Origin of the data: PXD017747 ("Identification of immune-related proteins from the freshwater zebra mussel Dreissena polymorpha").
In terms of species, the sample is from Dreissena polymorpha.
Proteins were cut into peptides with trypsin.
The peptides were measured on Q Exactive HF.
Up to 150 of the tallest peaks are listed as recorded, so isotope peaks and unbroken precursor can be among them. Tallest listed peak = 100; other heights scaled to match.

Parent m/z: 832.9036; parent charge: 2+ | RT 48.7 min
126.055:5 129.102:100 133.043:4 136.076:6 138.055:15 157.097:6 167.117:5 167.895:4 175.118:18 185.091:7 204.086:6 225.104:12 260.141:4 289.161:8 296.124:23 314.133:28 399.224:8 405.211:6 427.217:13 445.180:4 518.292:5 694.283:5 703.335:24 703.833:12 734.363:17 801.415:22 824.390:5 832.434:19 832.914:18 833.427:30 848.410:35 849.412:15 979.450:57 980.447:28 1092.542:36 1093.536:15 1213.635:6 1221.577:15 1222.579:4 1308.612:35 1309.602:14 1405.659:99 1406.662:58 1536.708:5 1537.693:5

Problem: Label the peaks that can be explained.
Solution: y(1) (175.118), y(3) (405.211), y(4) (518.292), y(6) (734.363), y(7) (848.410), y(8) (979.450), y(9) (1092.542), y(10) (1221.577), y(11) (1308.612), y(12) (1405.659), y(12)(2+) (703.335), y(13) (1536.708), b(2) (260.141), prec-NH3(2+) (824.390), int(PS-CO) (157.097), int(PS) (185.091), int(PSE-H2O) (296.124), int(PSE) (314.133), int(PSEI) (427.217), y(12)(2+) 13C (703.833), y(7) 13C (849.412), y(8) 13C (980.447), y(9) 13C (1093.536), y(10) 13C (1222.579), y(12) 13C (1406.662)

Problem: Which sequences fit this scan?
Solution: KMPSEIMNSELTER (99%)

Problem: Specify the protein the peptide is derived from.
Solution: Peroxidasin (DPMN_039541, A0A9D4CW58), residues 675 to 688; it is shared, with other genes numbering 2.